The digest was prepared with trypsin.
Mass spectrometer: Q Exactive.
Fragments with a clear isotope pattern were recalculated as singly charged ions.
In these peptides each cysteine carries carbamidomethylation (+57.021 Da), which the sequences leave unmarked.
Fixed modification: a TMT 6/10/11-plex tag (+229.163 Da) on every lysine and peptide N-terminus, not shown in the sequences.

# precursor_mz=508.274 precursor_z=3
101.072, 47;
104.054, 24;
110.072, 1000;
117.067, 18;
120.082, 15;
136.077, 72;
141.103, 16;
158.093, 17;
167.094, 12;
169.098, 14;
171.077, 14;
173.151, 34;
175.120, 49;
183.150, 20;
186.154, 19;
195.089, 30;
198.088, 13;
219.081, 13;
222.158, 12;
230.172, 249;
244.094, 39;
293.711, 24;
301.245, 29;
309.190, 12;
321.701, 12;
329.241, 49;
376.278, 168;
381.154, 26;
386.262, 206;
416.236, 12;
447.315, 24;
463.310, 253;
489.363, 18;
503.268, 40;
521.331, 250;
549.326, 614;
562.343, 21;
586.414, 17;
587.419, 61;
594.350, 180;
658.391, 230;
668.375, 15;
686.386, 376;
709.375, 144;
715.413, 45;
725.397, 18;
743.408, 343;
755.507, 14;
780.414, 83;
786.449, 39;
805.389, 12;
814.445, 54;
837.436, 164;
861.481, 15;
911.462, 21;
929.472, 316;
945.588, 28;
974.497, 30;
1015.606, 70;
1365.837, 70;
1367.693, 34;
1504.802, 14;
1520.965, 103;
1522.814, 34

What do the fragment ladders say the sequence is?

The uncharged mass of the precursor at m/z 508.274 (3+) is 1521.800 Da.

y ladder from the C-terminus, baseline water + proton = 19.018:
y1 376.278: +357.260 = K(+229.16)
y2 463.310: +87.032 = S
y3 594.350: +131.040 = M
y4 709.375: +115.025 = D
y5 780.414: +71.039 = A
y6 837.436: +57.022 = G
y7 974.497: +137.061 = H
From the end of the y ladder to the whole peptide (MH+): 548.31 = a gap that fits R + Y, after taking off the terminal +229.16 (order open)

The b ladder begins at 1.007 (a proton) and is read from the N-terminus:
b1 329.241: +328.234 = V with the terminal +229.16
b2 386.262: +57.021 = G
b3 549.326: +163.064 = Y
b4 686.386: +137.060 = H
b5 743.408: +57.022 = G
b6 814.445: +71.037 = A
b7 929.472: +115.027 = D
Whole peptide (MH+, less water) minus the last b ion: 575.32 = an open gap

Answer: the peptide is VGYHGADMSK, with calculated mass 1521.802 Da.

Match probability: 0.99
Fragment ions: 104.054 (immonium M), 110.072 (immonium H), 136.077 (immonium Y), 167.094 (internal HG-CO), 195.089 (internal HG), 219.081 (internal MS), 230.172 (tag ion), 244.094 (internal GAD), 301.245 (a1+), 329.241 (b1+), 376.278 (y1+), 381.154 (internal HGAD), 386.262 (b2+), 463.310 (y2+), 521.331 (a3+), 549.326 (b3+), 594.350 (y3+), 658.391 (a4+), 668.375 (b4-H2O+), 686.386 (b4+), 709.375 (y4+), 715.413 (a5+), 725.397 (b5-H2O+), 743.408 (b5+), 780.414 (y5+), 786.449 (a6+), 814.445 (b6+), 837.436 (y6+), 911.462 (b7-H2O+), 929.472 (b7+), 974.497 (y7+), 1522.814 (precursor+)